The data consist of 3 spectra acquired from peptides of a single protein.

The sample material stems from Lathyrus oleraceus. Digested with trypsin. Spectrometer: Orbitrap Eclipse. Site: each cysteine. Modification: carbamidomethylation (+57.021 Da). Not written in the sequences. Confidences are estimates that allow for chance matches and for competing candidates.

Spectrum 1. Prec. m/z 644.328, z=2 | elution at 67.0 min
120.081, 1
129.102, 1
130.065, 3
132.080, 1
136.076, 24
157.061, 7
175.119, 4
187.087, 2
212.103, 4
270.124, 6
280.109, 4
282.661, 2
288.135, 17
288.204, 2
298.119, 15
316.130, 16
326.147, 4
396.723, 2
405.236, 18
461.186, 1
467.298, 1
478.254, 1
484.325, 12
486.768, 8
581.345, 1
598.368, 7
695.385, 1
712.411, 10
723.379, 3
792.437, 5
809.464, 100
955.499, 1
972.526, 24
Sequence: EWYPNNPVLR 99%
Assigned peaks: y(1) = 175.12 | y(2) = 288.20 | y(4) = 484.33 | y(5) = 598.37 | y(6) = 712.41 | y(7) = 809.46 | y(7)^2 = 405.24 | y(8) = 972.53 | y(8)^2 = 486.77 | b(2) = 316.13 | y(4)-NH3 = 467.30 | y(5)-NH3 = 581.35 | y(6)-NH3 = 695.39 | y(7)-NH3 = 792.44 | y(7)-NH3^2 = 396.72 | y(8)-NH3 = 955.50 | y(8)-NH3^2 = 478.25 | b(2)-H2O = 298.12 | b(3)-H2O = 461.19 | a(2) = 288.14 | PN internal = 212.10 | PNN internal = 326.15 | Imm-Y = 136.08

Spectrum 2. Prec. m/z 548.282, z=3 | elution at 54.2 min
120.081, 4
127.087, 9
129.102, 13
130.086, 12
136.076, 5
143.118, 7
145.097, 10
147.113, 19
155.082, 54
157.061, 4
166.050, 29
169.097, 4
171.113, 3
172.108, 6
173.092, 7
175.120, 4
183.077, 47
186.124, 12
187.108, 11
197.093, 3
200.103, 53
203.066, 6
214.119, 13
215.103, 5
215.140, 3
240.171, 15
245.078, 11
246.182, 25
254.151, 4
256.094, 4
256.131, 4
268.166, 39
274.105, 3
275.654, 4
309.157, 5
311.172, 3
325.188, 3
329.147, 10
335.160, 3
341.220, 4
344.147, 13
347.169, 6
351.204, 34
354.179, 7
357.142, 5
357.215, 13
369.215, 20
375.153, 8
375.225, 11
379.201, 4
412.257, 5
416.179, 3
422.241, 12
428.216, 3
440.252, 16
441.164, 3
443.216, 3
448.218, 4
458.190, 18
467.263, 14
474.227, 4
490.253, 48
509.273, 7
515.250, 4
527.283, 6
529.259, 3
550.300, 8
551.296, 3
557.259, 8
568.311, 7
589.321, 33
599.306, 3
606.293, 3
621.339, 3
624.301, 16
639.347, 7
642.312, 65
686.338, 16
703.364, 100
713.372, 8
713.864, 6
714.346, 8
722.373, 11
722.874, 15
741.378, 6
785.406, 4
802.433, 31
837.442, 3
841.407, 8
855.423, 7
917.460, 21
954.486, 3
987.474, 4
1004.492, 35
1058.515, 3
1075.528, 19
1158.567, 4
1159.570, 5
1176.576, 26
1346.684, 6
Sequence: AQPGITASDVNVDEVK 99%
Assigned peaks: y(1) = 147.11 | y(2) = 246.18 | y(3) = 375.23 | y(4) = 490.25 | y(5) = 589.32 | y(6) = 703.36 | y(7) = 802.43 | y(8) = 917.46 | y(9) = 1004.49 | y(10) = 1075.53 | y(11) = 1176.58 | y(13) = 1346.68 | y(14)^2 = 722.37 | b(2) = 200.10 | b(4) = 354.18 | b(5) = 467.26 | b(6) = 568.31 | b(7) = 639.35 | b(9) = 841.41 | y(1)-H2O = 129.10 | y(1)-NH3 = 130.09 | y(3)-H2O = 357.22 | y(6)-NH3 = 686.34 | y(7)-NH3 = 785.41 | y(9)-NH3 = 987.47 | y(10)-H2O^2 = 529.26 | y(11)-H2O = 1158.57 | y(14)-H2O^2 = 713.37 | y(14)-NH3^2 = 713.86 | b(2)-NH3 = 183.08 | b(6)-H2O = 550.30 | b(7)-H2O = 621.34 | a(2) = 172.11 | PG-CO internal = 127.09 | GI-CO internal = 143.12 | TA-CO internal = 145.10 | PG internal = 155.08 | GI internal = 171.11 | TA internal = 173.09 | VN-CO internal = 186.12 | DV-CO internal = 187.11 | SD internal = 203.07 | VN internal = 214.12 | DV internal = 215.10 | IT internal = 215.14 | DE internal = 245.08 | ASD-H2O internal = 256.09 | PGI internal = 268.17 | ASD internal = 274.11 | DVN internal = 329.15 | VDE internal = 344.15 | PGIT internal = 369.22 | TASD internal = 375.15 | SDVN internal = 416.18 | DVNV internal = 428.22 | PGITA internal = 440.25 | VDEV internal = 443.22 | NVDE internal = 458.19 | PGITAS internal = 527.28 | y(14)^2+i = 722.87 | y(11)-H2O+i = 1159.57

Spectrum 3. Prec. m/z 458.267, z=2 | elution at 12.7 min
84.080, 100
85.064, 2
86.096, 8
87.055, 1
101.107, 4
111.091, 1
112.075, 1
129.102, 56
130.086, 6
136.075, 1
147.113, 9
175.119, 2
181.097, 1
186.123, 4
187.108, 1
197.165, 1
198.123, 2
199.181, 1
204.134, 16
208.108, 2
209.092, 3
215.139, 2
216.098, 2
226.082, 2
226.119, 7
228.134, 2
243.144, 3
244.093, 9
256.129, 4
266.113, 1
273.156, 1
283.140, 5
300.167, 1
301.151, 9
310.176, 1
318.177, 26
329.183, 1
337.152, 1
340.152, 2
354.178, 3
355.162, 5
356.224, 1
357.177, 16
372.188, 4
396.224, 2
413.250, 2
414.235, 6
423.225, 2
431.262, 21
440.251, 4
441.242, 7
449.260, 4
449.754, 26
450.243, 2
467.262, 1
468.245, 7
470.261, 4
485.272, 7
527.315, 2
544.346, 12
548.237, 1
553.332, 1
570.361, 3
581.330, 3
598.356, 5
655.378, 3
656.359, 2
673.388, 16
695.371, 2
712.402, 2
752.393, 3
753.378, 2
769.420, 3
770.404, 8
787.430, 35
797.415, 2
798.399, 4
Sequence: KNEIINGK 99%
Assigned peaks: y(1) = 147.11 | y(2) = 204.13 | y(3) = 318.18 | y(4) = 431.26 | y(5) = 544.35 | y(6) = 673.39 | y(7) = 787.43 | b(2) = 243.14 | b(3) = 372.19 | b(4) = 485.27 | b(5) = 598.36 | b(6) = 712.40 | b(7) = 769.42 | y(1)-H2O = 129.10 | y(1)-NH3 = 130.09 | y(2)-H2O = 186.12 | y(2)-NH3 = 187.11 | y(3)-H2O = 300.17 | y(3)-NH3 = 301.15 | y(4)-H2O = 413.25 | y(4)-NH3 = 414.24 | y(5)-NH3 = 527.32 | y(6)-H2O = 655.38 | y(6)-NH3 = 656.36 | y(7)-NH3 = 770.40 | b(2)-NH3 = 226.12 | b(3)-H2O = 354.18 | b(3)-NH3 = 355.16 | b(4)-H2O = 467.26 | b(4)-NH3 = 468.25 | b(5)-NH3 = 581.33 | b(6)-NH3 = 695.37 | b(7)-NH3 = 752.39 | a(1) = 101.11 | a(5) = 570.36 | prec-H2O^2 = 449.26 | prec-NH3^2 = 449.75 | NE-CO internal = 216.10 | NE-H2O internal = 226.08 | IN internal = 228.13 | NE internal = 244.09 | NEI internal = 357.18 | NEII internal = 470.26 | Imm-K-NH3 = 84.08 | Imm-L/I = 86.10 | Imm-N = 87.06

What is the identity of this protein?
Rieske domain-containing protein (KIW84_025467, A0A9D5BDL3, Pisum sativum).

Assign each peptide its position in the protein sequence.
EWYPNNPVLR (151-160), AQPGITASDVNVDEVK (203-218), KNEIINGK (233-240).

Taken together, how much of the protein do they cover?
Sequence coverage is 12% (34 of 278 residues).